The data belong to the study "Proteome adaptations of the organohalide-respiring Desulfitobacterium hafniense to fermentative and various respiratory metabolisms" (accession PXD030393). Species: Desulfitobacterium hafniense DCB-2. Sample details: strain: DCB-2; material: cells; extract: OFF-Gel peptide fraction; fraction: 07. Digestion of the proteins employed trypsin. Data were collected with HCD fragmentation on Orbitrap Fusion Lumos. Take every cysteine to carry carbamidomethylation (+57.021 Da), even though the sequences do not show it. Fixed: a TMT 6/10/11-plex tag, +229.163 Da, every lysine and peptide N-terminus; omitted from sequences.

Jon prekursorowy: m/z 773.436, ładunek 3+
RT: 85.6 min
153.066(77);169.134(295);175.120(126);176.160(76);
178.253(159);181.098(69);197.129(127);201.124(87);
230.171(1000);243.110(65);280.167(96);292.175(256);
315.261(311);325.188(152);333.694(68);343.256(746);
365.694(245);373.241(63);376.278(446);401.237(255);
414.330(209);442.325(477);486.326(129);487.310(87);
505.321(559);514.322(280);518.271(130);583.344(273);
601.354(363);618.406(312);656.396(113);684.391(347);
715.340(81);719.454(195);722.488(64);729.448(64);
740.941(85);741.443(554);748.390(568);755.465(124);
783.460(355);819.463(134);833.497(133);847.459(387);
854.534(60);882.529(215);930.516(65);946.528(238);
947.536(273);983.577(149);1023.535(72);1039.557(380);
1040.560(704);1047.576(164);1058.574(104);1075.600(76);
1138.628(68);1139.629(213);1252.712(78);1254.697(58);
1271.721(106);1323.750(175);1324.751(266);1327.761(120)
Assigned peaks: [(376.28, "y1+"), (505.32, "y2+"), (618.41, "y3+"), (719.45, "y4+"), (833.50, "y5+"), (947.54, "y6+"), (1075.60, "y7+"), (1271.72, "y9+"), (401.24, "b2+"), (514.32, "b3+"), (601.35, "b4+"), (748.39, "b5+"), (847.46, "b6+"), (946.53, "b7+"), (1047.58, "b8+"), (487.31, "y2-H2O+"), (930.52, "y6-NH3+"), (1058.57, "y7-NH3+"), (1254.70, "y9-NH3+"), (583.34, "b4-H2O+"), (684.39, "b5-CH4SO+"), (783.46, "b6-CH4SO+"), (882.53, "b7-CH4SO+"), (983.58, "b8-CH4SO+"), (373.24, "a2+"), (486.33, "a3+"), (819.46, "a6+"), (325.19, "internal PVQ"), (230.17, "intact tag")]
Likeliest peptide: GNLSM(ox)VVTPVQNNTIEK
Probability correct: 99%
Competing matches: none in contention
PTMs: oxidation on M5; Calculated mass: 2317.2717 Da; Bond coverage: 14 of 16; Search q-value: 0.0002; From protein: Uncharacterized protein (Dhaf_1557, B8FP82); Location: 189-205; Protein's organism: Desulfitobacterium hafniense; Neutral mass: 2317.286 Da; Order not shown by the fragments: G1-N2, P9-V10